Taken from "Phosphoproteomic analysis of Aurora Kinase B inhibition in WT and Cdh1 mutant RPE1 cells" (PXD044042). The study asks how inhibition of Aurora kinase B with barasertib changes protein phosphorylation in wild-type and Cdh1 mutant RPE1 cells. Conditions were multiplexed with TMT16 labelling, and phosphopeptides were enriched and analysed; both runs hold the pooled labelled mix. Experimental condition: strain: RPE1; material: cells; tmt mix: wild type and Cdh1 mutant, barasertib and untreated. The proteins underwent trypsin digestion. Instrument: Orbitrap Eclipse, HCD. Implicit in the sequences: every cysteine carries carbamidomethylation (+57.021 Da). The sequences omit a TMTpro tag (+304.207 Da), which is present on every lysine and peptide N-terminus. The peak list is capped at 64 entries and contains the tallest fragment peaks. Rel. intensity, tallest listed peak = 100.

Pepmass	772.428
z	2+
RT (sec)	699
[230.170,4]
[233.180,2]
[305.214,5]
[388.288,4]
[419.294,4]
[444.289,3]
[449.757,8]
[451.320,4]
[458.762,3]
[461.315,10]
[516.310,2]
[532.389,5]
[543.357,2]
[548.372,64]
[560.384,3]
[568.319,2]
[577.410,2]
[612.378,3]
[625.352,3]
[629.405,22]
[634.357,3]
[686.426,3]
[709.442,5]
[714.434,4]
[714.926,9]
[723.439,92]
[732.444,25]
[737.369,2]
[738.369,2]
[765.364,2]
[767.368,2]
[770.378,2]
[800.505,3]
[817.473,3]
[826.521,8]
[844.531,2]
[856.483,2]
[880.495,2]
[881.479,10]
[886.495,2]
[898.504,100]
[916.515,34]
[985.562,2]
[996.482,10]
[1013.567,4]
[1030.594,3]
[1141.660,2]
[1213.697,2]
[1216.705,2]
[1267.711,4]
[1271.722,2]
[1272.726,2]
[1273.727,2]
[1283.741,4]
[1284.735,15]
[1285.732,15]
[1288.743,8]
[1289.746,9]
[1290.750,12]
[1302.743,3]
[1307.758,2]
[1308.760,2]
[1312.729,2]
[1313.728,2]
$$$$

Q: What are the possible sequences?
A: RVS[Phospho]GPDPK [99%]

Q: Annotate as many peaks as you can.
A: intact tag at 305.214; b6-H3PO4++ at 449.757; y1 at 451.320; b1 at 461.315; a2 at 532.389; b2-NH3 at 543.357; y2 at 548.372; b2 at 560.384; b3-H3PO4 at 629.405; b4-H3PO4 at 686.426; precursor-H3PO4++ at 723.439; y5 at 817.473; y6-H3PO4 at 886.495; b6-H3PO4 at 898.504; y7-H3PO4 at 985.562; b6 at 996.482

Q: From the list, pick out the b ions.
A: b1, b2 and b6.